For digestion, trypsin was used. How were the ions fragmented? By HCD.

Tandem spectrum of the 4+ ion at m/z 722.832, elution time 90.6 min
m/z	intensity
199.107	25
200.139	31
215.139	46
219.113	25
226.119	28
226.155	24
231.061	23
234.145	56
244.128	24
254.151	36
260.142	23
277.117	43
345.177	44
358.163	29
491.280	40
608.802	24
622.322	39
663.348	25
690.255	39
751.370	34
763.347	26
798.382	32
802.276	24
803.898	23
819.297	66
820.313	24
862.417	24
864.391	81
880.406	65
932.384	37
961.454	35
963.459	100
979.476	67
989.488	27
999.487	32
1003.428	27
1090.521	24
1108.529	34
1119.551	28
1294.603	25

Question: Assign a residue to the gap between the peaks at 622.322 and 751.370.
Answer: Gap of 129.048 observed, consistent with residue mass 129.043 for glutamate (E).

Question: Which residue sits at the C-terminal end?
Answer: Lysine [K].

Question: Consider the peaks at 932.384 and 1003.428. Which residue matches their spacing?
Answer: The spacing of 71.044 matches alanine (A), whose residue mass is 71.037.

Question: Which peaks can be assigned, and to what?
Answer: 200.139 (internal-AK), 226.119 (b2-H2O), 231.061 (internal-DD), 234.145 (y2), 244.128 (b2), 260.142 (internal-MK), 345.177 (y3-H2O), 358.163 (internal-DEI), 491.280 (y4), 622.322 (y5), 690.255 (b6), 751.370 (y6), 802.276 (b7-NH3), 819.297 (b7), 880.406 (y7), 932.384 (b8), 961.454 (y8-H2O), 979.476 (y8), 1003.428 (b9), 1090.521 (y9-H2O), 1108.529 (y9), 1294.603 (b11)

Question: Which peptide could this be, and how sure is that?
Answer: KDDTDDEIAKYDGKWEVEEMKESK
Conf.: 0.99
Competing matches: none found

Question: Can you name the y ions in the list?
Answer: y2, y4, y5, y6, y7, y8 and y9.

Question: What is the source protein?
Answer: Calnexin (CANX, P27824), residues 90 to 113.

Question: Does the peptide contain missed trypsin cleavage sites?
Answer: Count: 4. Location: after K1, K10, K14 and K21.

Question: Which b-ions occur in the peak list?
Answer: b2, b6, b7, b8, b9 and b11.